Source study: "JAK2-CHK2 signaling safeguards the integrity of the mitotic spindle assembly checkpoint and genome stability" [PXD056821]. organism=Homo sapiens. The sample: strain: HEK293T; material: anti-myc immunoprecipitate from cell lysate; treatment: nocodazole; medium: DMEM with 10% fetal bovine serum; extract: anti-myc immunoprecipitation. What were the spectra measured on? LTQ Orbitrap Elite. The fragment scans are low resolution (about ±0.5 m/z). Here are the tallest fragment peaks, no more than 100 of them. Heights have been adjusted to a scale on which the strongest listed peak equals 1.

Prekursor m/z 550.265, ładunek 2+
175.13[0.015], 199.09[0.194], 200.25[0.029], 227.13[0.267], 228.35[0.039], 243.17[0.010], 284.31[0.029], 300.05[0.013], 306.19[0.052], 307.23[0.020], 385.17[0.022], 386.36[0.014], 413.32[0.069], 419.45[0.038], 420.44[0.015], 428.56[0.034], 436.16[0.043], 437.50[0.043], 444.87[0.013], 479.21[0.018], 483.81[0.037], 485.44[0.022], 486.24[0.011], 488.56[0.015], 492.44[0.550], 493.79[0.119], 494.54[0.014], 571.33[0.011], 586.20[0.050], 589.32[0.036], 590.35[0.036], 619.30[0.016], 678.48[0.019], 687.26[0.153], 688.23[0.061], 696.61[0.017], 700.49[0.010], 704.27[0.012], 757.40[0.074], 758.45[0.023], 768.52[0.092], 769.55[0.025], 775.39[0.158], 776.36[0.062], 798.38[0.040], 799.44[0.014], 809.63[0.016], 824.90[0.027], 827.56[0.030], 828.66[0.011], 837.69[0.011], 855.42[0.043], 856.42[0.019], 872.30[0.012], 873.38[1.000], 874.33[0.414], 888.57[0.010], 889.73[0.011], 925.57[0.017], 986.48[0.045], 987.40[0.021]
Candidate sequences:
* ILGETS(ph)LMR, 90%
* ILGET(ph)SLMR, 10%
Modified residues: phosphorylation on S6
Chemical formula: C43H79N12O17PS
Calculated mass: 1098.5144 Da
Intensity explained: 68%
Backbone bonds with an ion: 7 of 8
From protein: Serine/threonine-protein kinase Chk2 (CHEK2, O96017)
Protein positions: 374-382
Taxon: Homo sapiens
Observed mass: 1098.515 Da
Order not fixed by the main ion series: M8-R9
Peak labels for the leading candidate: a2 (199.09), b2 (227.13), b3 (284.31), y2 (306.19), a4 (385.17), b4 (413.32), y3 (419.45), y3 M+1 (420.44), y7(2+) (437.50), y8(2+) (493.79), y4 (586.20), y5-98 (589.32), y5 (687.26), y5 M+1 (688.23), y7-98 (775.39), y6-18 (798.38), y6-18 M+1 (799.44), b8-98 (827.56), b8-98 M+1 (828.66), y7-18 (855.42), y7 (873.38), y7 M+1 (874.33), y8-98 (888.57), y8 (986.48), y8 M+1 (987.40)